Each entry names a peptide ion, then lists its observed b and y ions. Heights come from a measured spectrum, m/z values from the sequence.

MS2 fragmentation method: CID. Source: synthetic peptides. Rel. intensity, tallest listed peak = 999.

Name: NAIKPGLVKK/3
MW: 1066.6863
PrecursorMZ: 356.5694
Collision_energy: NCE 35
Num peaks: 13
147.113 107 y1
186.087 178 b2
262.663 71 b5^2
299.171 36 b3
321.221 250 y6^2
347.716 285 b7^2
374.276 36 y3
385.268 143 y7^2
397.250 36 b8^2
441.810 999 y8^2
461.298 214 b9^2
477.329 357 y9^2
641.434 107 y6

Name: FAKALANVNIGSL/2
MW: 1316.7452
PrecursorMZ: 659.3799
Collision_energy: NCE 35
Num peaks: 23
219.134 70 y2
276.155 100 y3
347.208 30 b3
389.239 110 y4
418.245 60 b4
465.264 120 b9^2
503.282 270 y5
521.806 220 b10^2
531.329 300 b5
550.317 140 b11^2
585.846 679 y12^2
593.833 999 b12^2
602.366 500 b6
716.394 280 y7
787.431 200 y8
815.477 470 b8
900.515 50 y9
929.520 350 b9
971.552 60 y10
1042.604 470 b10
1099.626 180 b11
1170.684 20 y12
1186.658 40 b12

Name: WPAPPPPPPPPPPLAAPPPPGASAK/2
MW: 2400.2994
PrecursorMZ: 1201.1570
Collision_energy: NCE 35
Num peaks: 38
530.293 30 y6
549.282 30 b5
627.346 120 y7
635.861 140 y14^2
646.335 30 b6
684.388 200 y15^2
724.399 110 y8
732.914 679 y16^2
743.388 40 b7
781.440 549 y17^2
821.452 480 y9
829.967 739 y18^2
840.440 10 b8
878.493 539 y19^2
892.489 90 y10
927.020 999 y20^2
937.493 30 b9
963.526 30 y11
975.546 529 y21^2
1024.072 559 y22^2
1034.546 20 b10
1059.591 190 y23^2
1076.610 20 y12
1108.117 40 y24^2
1173.663 50 y13
1270.715 40 y14
1325.704 10 b13
1367.768 50 y15
1438.788 20 b14
1464.821 80 y16
1509.825 70 b15
1561.874 80 y17
1580.862 529 b16
1658.927 80 y18
1677.915 30 b17
1755.979 90 y19
1853.032 50 y20
1950.085 30 y21

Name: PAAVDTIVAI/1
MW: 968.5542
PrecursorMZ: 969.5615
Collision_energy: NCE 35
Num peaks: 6
339.203 160 b4
454.230 809 b5
555.277 150 b6
668.361 599 b7
767.430 999 b8
838.467 969 b9

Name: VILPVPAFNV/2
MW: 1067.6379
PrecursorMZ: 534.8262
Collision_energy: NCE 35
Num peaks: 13
213.160 40 b2
232.129 40 y2
326.244 90 b3
379.198 30 y3
423.297 20 b4
450.235 30 y4
522.365 979 b5
547.287 999 y5
690.455 30 b7
743.409 140 y7
837.523 90 b8
856.493 30 y8
951.566 30 b9

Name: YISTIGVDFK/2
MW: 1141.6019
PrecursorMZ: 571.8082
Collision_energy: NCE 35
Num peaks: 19
277.155 220 b2
294.181 80 y2
364.187 30 b3
390.219 10 y7^2
409.208 70 y3
433.735 20 y8^2
465.234 30 b4
490.277 20 y9^2
508.277 40 y4
565.298 100 y5
578.318 20 b5
635.340 20 b6
678.382 80 y6
734.408 50 b7
779.430 70 y7
849.435 60 b8
866.462 999 y8
979.546 20 y9
996.504 20 b9

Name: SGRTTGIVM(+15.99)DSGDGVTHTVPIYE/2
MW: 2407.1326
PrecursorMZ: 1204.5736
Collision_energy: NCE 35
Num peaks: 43
503.257 25 b5
521.261 569 y4
560.279 25 b6
620.329 101 y5
673.363 76 b7
721.377 25 y6
745.344 25 y14^2
772.431 114 b8
775.859 13 b16^2
844.389 139 b17^2
858.436 126 y7
868.396 25 y16^2
894.913 506 b18^2
919.467 63 b9
924.938 13 y17^2
944.447 999 b19^2
953.449 25 y18^2
959.483 126 y8
992.973 101 b20^2
1003.972 25 y19^2
1034.494 746 b10
1049.515 645 b21^2
1058.552 51 y9
1115.573 544 y10
1121.526 89 b11
1131.047 670 b22^2
1132.547 240 y21^2
1161.057 25 y22^2
1178.547 25 b12
1230.600 164 y11
1287.622 38 y12
1293.574 784 b13
1350.595 25 b14
1374.654 480 y13
1449.664 215 b15
1489.681 38 y14
1550.712 126 b16
1636.716 38 y15
1687.770 126 b17
1735.784 25 y16
1788.818 89 b18
1887.886 619 b19
1905.890 13 y18

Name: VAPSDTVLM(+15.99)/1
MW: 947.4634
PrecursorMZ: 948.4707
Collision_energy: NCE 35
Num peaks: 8
470.225 20 b5
479.253 20 y4
571.272 60 b6
670.341 310 b7
681.312 10 y6
778.365 999 y7
783.425 390 b8
849.402 20 y8

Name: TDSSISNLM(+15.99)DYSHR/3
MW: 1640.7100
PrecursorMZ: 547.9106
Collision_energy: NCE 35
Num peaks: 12
217.082 140 b2
391.146 10 b4
469.213 10 y7^2
504.230 10 b5
526.235 40 y8^2
569.751 190 y9^2
626.293 210 y10^2
669.809 110 y11^2
705.305 20 b7
713.325 999 y12^2
770.838 50 y13^2
818.389 20 b8

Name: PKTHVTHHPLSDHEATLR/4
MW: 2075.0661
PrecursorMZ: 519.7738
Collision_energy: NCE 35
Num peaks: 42
175.119 30 y1
226.155 90 b2
282.169 10 b5^2
288.203 20 y2
327.203 10 b3
345.854 20 b9^3
363.698 160 y6^2
380.200 80 y10^3
389.251 70 y3
401.222 40 b7^2
421.212 20 y7^2
425.886 240 y11^3
450.902 10 b12^3
460.288 350 y4
464.262 60 b4
469.751 260 b8^2
471.573 80 y12^3
496.588 190 b13^3
505.255 80 y13^3
538.278 50 y14^3
563.330 140 b5
569.796 909 y10^2
574.820 20 b10^2
583.964 80 y15^3
589.330 220 y5
596.964 50 b16^3
618.336 999 b11^2
634.659 20 b17^3
638.326 90 y11^2
660.345 60 y17^3
664.378 30 b6
675.849 170 b12^2
706.855 120 y12^2
726.389 150 y6
744.379 100 b13^2
757.379 80 y13^2
801.437 100 b7
806.913 80 y14^2
841.416 20 y7
928.448 50 y8
938.495 30 b8
1138.585 20 y10

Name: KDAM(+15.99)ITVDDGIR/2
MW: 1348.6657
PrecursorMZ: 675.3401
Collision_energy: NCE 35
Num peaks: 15
244.129 67 b2
315.166 33 b3
345.224 999 y3
460.251 932 y4
462.202 33 b4
575.286 400 b5
611.293 100 y11^2
775.402 866 b7
888.479 400 y8
890.429 599 b8
1005.456 633 b9
1035.514 133 y9
1106.551 233 y10
1175.561 67 b11
1221.578 366 y11